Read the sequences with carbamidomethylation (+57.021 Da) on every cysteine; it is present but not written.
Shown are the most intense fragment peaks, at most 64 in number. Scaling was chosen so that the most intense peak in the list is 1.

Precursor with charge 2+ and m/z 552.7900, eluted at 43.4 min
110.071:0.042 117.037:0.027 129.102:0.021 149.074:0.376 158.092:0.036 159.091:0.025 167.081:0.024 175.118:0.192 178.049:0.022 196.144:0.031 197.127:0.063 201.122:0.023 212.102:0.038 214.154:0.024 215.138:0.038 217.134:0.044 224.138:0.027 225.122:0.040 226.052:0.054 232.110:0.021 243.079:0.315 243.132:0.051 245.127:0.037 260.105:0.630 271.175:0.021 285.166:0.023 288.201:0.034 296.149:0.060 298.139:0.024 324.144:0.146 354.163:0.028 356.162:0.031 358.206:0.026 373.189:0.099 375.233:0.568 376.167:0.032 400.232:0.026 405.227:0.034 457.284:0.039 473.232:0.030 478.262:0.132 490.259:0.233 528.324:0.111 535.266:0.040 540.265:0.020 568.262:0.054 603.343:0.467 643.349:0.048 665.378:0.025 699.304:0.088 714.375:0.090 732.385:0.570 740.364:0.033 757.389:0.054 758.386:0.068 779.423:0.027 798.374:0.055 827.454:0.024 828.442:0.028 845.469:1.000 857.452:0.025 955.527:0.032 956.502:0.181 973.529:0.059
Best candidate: MQLELDSLR (confidence 99%)
Mods: none; Molecular formula: C46H81N13O16S; Calculated mass: 1103.5645 Da; Intensity explained: 72%; Backbone bonds with an ion: 8 of 8; From protein: Coiled-coil domain-containing protein 183 (CCDC183, Q5T5S1); Location: 124-132; Protein's organism: Homo sapiens; Observed mass: 1103.565 Da
Marked peaks:
y7 845.47
b2 260.11
y6 732.39
y3 375.23
y5 603.34
b2-NH3 243.08
y4 490.26
y1 175.12
y8-NH3 956.50
y8-H2O²⁺ 478.26
b3 373.19
y6-H2O 714.38
y8 973.53
internal LE 243.13
internal LE-H2O 225.12
internal LE-CO 215.14
y1-NH3 158.09
y2 288.20
b3-NH3 356.16
y4-NH3 473.23
y7-NH3 828.44
y3-NH3 358.21
y7-H2O 827.45
internal SL 201.12
y2-NH3 271.18
a2 232.11

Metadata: In terms of species, the sample is from Homo sapiens. Which fragmentation method? HCD.